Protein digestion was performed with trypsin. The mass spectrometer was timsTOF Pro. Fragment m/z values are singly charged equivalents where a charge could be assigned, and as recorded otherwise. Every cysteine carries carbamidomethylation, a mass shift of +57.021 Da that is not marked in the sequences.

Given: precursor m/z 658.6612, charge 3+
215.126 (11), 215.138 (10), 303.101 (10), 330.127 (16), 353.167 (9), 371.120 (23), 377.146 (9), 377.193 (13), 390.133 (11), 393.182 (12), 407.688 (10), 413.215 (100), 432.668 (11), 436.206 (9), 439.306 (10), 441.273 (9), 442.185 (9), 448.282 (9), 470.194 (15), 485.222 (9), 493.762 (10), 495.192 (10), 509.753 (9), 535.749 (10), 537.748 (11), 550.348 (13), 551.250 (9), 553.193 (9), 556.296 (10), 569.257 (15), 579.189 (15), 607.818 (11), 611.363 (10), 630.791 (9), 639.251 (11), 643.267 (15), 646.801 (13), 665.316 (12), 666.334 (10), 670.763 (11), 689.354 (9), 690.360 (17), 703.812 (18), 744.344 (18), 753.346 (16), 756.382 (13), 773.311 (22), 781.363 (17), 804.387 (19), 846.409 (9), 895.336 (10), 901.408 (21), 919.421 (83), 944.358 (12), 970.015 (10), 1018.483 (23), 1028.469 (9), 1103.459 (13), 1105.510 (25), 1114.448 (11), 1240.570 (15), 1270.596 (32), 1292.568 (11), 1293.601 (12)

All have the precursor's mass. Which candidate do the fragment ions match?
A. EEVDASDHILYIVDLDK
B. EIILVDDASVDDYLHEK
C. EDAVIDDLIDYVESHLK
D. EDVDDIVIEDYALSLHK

Choice B (EIILVDDASVDDYLHEK). b and y ions matched to peaks: 0 for A, 9 for B, 1 for C and 1 for D.

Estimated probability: 0.99
Matched peaks: 215.138 a2; 330.127 internal VDD; 413.215 y3; 441.273 internal ILVD; 509.753 y8++; 689.354 y5; 703.812 y12++; 744.344 y13-H2O++; 753.346 y13++; 804.387 y6; 901.408 y7-H2O; 919.421 y7; 1018.483 y8; 1105.510 y9